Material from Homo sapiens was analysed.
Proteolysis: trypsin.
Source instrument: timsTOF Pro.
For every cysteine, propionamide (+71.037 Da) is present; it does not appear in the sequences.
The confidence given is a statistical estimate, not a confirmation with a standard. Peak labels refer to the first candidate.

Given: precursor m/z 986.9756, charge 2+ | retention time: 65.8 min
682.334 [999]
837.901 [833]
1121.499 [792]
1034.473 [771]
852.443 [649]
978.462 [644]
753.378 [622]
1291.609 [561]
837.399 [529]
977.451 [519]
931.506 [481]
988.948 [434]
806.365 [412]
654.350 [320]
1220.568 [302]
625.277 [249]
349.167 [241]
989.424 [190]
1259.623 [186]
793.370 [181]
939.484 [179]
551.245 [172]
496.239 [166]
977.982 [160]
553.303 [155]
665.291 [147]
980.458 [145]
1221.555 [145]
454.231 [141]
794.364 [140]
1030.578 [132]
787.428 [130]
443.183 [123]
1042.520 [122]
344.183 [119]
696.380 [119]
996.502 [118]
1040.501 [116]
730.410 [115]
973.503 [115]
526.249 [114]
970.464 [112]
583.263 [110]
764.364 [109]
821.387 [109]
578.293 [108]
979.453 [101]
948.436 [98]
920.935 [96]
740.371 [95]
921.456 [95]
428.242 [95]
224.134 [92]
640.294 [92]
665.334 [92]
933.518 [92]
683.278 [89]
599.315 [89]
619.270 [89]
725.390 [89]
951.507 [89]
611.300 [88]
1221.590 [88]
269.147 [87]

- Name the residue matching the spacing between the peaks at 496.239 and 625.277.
  The peaks are 129.038 apart, matching glutamate (E) with residue mass 129.043.

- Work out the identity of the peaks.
  349.167,y2 +CR
496.239,y3 +F
625.277,y4 +E
793.370,y6 +PA
977.451,y8 +PS
1034.473,y9 +G
1121.499,y10 +S
1220.568,y11 +V
1291.609,y12 +A
837.399,y16^2+
526.249,b5
583.263,b6 +G
682.334,b7 +V
753.378,b8 +A
852.443,b9 +V
939.484,b10 +S
996.502,b11 +G
921.456,b10-H2O
1259.623,b14-H2O
654.350,a7
977.982,precursor-H2O^2+
978.462,precursor-NH3^2+
454.231,PEGVA internal
837.901,y16^2+ isotope

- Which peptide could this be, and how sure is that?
  ADLPEGVAVSGPSPAEFCR - 0.99

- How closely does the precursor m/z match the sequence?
  That is an error of +0.3 ppm, since the calculated m/z is 986.9753.

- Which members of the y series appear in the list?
  y2, y3, y4, y6, y8, y9, y10, y11, y12 and y16.